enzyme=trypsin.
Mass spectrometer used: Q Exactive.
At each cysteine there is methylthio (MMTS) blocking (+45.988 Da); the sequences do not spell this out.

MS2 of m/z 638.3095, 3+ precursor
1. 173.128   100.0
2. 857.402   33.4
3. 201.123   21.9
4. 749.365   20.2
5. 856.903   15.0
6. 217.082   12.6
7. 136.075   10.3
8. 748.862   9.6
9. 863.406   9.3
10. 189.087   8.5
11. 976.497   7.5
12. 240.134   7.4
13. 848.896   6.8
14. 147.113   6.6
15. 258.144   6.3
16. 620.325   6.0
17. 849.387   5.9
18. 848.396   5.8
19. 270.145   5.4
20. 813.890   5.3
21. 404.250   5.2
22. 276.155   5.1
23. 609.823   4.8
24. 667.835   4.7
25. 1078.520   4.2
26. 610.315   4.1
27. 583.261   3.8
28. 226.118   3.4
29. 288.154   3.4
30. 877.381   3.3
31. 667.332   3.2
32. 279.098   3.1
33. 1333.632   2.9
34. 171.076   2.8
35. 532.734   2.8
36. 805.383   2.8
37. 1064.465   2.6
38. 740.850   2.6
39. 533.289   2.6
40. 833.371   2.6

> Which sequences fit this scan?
{"SLSEYDNKLNESEKEK": 0.99}

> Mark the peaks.
136.075 [imm. Y] | 147.113 [y1] | 173.128 [a2] | 189.087 [internal-SE-CO] | 201.123 [b2] | 217.082 [internal-SE] | 258.144 [y2-H2O] | 270.145 [b3-H2O] | 276.155 [y2] | 279.098 [internal-YD] | 288.154 [b3] | 404.250 [y3] | 533.289 [y4] | 609.823 [y10++] | 620.325 [y5] | 667.332 [y11++] | 667.835 [y11++ iso1] | 748.862 [y12++] | 749.365 [y6] | 848.396 [y14-NH3++] | 848.896 [y14-NH3++ iso1] | 856.903 [y14++] | 863.406 [y7] | 976.497 [y8]

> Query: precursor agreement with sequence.
Error +0.3 ppm vs. calculated m/z 638.3093.